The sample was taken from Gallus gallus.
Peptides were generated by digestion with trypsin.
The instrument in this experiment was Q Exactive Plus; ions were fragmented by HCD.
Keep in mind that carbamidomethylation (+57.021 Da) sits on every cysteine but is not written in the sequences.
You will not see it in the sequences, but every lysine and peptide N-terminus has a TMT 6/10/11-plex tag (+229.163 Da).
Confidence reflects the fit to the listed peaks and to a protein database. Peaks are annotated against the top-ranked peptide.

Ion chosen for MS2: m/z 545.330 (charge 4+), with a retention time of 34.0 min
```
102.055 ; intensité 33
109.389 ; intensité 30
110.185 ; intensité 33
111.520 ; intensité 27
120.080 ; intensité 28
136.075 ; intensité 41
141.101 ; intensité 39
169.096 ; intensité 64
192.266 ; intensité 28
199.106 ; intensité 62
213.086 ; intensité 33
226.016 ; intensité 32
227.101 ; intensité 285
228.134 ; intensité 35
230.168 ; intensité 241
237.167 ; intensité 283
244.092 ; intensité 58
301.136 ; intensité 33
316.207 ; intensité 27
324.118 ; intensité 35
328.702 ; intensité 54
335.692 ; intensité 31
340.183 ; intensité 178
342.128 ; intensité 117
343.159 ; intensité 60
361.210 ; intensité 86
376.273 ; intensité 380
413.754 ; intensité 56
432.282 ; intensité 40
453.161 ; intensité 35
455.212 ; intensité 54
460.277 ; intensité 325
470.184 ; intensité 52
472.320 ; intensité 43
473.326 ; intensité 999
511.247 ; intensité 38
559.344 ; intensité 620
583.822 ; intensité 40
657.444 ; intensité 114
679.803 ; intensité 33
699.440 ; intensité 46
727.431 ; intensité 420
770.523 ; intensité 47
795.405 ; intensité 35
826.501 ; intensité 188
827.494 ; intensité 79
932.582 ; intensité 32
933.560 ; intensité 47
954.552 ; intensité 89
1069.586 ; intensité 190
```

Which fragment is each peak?
  473.326 y(2)
  559.344 b(3)
  727.431 b(5)
  376.273 y(1)
  460.277 b(2)
  227.101 internal-PE
  237.167 y(2)^2
  230.168 whole tag
  1069.586 b(8)
  826.501 b(6)
  340.183 internal-PEL
  342.128 internal-DPE
  657.444 y(4)
  954.552 b(7)
  361.210 b(1)
  169.096 internal-PA
  199.106 internal-PE-28
  343.159 internal-VQD
  244.092 internal-QD
  455.212 internal-DPEL
  470.184 internal-QDPE
  770.523 y(5)
  699.440 a(5)
  432.282 a(2)
  141.101 internal-PA-28
  511.247 internal-PAVQD
  228.134 internal-VQ
  324.118 internal-DPE-18
  213.086 internal-DP
  102.055 imm. E

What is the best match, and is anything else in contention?
MVVPAVQDPELLIAPK
Confidence: 99%
Other candidates: none found

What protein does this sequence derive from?
Elongator complex protein 1 (IKBKAP, A0A8V0Y4F4), residues 1306 to 1321.

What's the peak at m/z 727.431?
It is b(5) at m/z 727.431: the first 5 residues (MVVPA), charge 1+.

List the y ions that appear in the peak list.
y1, y2, y4 and y5.